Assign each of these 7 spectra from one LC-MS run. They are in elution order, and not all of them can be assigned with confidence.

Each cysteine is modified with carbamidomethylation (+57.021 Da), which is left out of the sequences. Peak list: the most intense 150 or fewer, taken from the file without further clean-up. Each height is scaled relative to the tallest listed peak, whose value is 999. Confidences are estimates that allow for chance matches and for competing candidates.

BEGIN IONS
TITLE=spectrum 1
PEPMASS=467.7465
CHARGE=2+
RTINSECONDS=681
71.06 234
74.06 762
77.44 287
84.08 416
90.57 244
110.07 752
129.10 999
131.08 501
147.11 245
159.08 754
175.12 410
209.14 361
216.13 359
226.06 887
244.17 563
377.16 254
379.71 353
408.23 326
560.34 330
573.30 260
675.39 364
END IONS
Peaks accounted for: 147.11 = y1, 244.17 = y2, 560.34 = y5, 159.08 = b2, 129.10 = y1-H2O, 379.71 = y7-H2O 2+, 74.06 = a1, 131.08 = a2, 84.08 = K-NH3 immonium
Suggested sequence: TGTDTSKPK [strong]
Molecular formula: C38H67N11O16; Monoisotopic mass: 933.4767 Da; Matched intensity: 51%; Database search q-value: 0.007; Protein's organism: Streptococcus pneumoniae

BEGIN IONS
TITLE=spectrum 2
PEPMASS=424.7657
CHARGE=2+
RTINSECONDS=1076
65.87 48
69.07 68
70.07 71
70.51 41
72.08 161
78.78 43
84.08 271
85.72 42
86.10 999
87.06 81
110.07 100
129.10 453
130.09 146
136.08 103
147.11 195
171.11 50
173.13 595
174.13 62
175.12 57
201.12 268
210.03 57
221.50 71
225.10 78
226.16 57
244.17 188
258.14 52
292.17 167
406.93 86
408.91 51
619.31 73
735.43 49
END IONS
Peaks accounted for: 147.11 = y1, 244.17 = y2, 735.43 = y6, 201.12 = b2, 129.10 = y1-H2O, 130.09 = y1-NH3, 226.16 = y2-H2O, 173.13 = a2, 292.17 = internal YK, 70.07 = P immonium, 84.08 = K-NH3 immonium, 86.10 = L/I immonium, 136.08 = Y immonium, 174.13 = a2 isotope
Suggested sequence: ISIYKPK [moderate]

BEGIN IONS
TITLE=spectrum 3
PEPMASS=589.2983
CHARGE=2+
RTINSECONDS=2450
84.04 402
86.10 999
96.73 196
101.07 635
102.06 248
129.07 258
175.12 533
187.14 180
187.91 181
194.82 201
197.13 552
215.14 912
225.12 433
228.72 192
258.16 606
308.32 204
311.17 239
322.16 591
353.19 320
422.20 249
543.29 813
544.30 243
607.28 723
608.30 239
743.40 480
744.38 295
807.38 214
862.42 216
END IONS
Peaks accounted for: none made
Suggested sequence: no confident match

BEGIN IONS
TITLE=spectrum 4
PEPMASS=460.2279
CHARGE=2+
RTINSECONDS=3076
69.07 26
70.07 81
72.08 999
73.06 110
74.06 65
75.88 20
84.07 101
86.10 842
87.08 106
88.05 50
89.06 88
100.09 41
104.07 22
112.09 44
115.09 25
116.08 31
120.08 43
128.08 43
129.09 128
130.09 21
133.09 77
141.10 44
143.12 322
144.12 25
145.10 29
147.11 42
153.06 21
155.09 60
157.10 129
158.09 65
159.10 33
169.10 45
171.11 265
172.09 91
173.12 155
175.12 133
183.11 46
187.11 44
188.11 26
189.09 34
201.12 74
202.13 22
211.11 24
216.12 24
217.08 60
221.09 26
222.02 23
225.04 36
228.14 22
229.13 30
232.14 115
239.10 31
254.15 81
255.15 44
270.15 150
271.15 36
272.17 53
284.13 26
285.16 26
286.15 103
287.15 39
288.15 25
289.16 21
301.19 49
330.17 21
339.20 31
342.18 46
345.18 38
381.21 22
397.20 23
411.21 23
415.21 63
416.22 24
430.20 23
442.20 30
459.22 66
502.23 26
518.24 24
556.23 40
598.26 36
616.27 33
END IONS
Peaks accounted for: none made
Suggested sequence: unassigned

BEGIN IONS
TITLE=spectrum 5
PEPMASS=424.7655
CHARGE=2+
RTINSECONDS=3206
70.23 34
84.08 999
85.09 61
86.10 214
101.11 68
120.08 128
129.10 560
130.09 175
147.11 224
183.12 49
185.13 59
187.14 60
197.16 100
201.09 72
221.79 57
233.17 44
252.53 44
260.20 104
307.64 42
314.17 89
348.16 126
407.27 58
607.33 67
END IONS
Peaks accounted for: 147.11 = y1, 260.20 = y2, 407.27 = y3, 607.33 = y5, 129.10 = y1-H2O, 130.09 = y1-NH3, 101.11 = a1, 314.17 = internal LAE, 348.16 = internal AEF, 84.08 = K-NH3 immonium, 86.10 = L/I immonium, 120.08 = F immonium, 85.09 = K-NH3 immonium isotope
Suggested sequence: KLAEFLK [strong]
Molecular formula: C41H69N9O10; Monoisotopic mass: 847.5167 Da; Matched intensity: 84%; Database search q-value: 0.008; Protein's organism: Streptococcus pneumoniae

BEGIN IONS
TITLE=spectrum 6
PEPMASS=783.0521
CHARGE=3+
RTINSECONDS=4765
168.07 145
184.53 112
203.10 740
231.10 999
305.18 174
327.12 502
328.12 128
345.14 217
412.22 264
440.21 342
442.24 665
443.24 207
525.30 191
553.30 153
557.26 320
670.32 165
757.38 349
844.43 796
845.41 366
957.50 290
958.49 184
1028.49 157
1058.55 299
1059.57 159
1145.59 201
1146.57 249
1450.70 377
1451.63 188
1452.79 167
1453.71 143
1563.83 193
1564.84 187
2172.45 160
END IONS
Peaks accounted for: none made
Suggested sequence: none found
Several fragments fit a peptide of similar m/z: TENPNNILGTFSTISSIDHGTK (3+), giving 231.10 = b2, 345.14 = b3, 442.24 = y4, 757.38 = y7, 957.50 = y9, 1058.55 = y10

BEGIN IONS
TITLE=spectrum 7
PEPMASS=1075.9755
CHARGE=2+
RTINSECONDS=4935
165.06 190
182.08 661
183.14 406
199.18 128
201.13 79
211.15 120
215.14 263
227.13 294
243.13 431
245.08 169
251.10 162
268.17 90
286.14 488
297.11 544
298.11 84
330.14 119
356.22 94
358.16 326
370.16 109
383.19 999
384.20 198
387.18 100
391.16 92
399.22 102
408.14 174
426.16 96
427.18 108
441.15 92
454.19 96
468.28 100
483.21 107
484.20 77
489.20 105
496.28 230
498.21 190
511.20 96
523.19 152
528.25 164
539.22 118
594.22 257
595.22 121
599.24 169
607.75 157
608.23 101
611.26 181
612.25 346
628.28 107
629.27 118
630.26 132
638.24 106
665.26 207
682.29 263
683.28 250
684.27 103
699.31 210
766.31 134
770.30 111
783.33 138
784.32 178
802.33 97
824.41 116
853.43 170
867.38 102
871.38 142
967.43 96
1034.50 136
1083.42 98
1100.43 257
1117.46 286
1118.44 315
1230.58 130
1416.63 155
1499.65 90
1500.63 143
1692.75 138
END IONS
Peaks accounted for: 182.08 = y1, 297.11 = y2, 539.22 = y4, 1034.50 = y9, 330.14 = b4, 629.27 = b9, 1117.46 = b14, 1499.65 = b18, 408.14 = y3-H2O, 611.26 = b9-H2O, 612.25 = b9-NH3, 682.29 = b10-H2O, 683.28 = b10-NH3, 783.33 = b11-H2O, 784.32 = b11-NH3, 1100.43 = b14-NH3, 268.17 = internal PIG, 286.14 = internal IGD, 356.22 = internal ILE, 358.16 = internal LED, 383.19 = internal DPIG, 399.22 = internal IGDI, 496.28 = internal PIGDI, 298.11 = y2 isotope, 384.20 = internal DPIG isotope
Suggested sequence: TGGNGGGGAATSNDPIGDILEDY [strong]
Molecular formula: C88H135N25O38; Monoisotopic mass: 2149.9400 Da; Matched intensity: 46%; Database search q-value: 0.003; Protein's organism: Streptococcus pneumoniae

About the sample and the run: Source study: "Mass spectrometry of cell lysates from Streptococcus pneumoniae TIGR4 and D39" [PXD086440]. The study's record names Streptococcus pneumoniae TIGR4 and Streptococcus pneumoniae D39. Filtered lysates separated on Superdex 75 SEC; fractions 4-5 concentrated (10 kDa cutoff), run on 12% SDS-PAGE, Coomassie-stained bands excised and trypsin-digested; LC-MS/MS on Q Exactive HF. Enzyme used for proteolysis: trypsin. Measured on Q Exactive HF.